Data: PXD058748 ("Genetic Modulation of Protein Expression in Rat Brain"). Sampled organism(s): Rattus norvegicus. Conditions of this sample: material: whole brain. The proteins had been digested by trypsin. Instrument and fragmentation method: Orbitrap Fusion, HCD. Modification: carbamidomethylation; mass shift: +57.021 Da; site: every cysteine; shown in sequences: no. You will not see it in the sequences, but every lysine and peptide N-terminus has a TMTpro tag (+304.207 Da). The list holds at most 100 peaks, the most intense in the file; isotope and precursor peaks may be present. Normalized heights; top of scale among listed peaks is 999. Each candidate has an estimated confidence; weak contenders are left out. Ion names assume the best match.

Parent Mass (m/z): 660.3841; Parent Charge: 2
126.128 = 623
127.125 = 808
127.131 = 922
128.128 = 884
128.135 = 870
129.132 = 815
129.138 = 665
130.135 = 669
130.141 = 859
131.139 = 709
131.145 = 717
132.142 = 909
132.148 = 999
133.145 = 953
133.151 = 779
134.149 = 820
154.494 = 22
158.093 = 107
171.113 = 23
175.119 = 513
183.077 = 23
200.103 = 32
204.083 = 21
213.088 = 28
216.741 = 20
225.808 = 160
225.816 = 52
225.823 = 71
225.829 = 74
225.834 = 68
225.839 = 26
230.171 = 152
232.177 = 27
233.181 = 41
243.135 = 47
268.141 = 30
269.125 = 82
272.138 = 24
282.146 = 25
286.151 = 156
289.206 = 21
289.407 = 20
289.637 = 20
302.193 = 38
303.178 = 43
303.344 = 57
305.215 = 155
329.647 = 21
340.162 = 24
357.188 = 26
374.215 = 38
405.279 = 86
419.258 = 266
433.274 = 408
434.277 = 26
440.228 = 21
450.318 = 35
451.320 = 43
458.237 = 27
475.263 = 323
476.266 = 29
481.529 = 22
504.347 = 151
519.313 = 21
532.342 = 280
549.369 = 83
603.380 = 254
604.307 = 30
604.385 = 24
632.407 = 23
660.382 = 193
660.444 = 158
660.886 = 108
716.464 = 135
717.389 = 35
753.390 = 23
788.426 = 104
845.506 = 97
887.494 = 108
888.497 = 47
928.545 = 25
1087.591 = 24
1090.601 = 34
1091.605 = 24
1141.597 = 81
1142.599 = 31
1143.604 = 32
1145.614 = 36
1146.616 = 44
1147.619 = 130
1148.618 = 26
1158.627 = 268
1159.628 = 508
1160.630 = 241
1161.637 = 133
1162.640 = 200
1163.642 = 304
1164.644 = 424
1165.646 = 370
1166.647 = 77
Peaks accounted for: y(1) +R at 175.12 | y(2) +Q at 303.18 | y(4) +AT at 475.26 | y(5) +E at 604.31 | y(6) +L at 717.39 | y(7) +A at 788.43 | y(8) +V at 887.49 | b(1) +Q at 433.27 | b(2) +V at 532.34 | b(3) +A at 603.38 | b(4) +L at 716.46 | b(5) +E at 845.51 | y(1)-NH3 at 158.09 | y(2)-NH3 at 286.15 | y(4)-NH3 at 458.24 | a(1) at 405.28 | a(2) at 504.35 | prec^2 at 660.38 | intact tag at 305.22 | reporter at 126.13 | reporter at 127.13 | reporter at 127.13 | reporter at 128.13 | reporter at 128.14 | reporter at 129.13 | reporter at 129.14 | reporter at 130.14 | reporter at 130.14 | reporter at 131.14 | reporter at 131.15 | reporter at 132.14 | reporter at 132.15 | reporter at 133.15 | reporter at 133.15 | reporter at 134.15 | b(1) 13C at 434.28 | y(4) 13C at 476.27 | b(3) 13C at 604.39 | prec^2 13C at 660.89 | y(8) 13C at 888.50
Match: QVALEATQR [medium]; QVALETAQR [very low]
The peaks leave doubt about the order of one residue pair.
Measured neutral mass: 1318.754 Da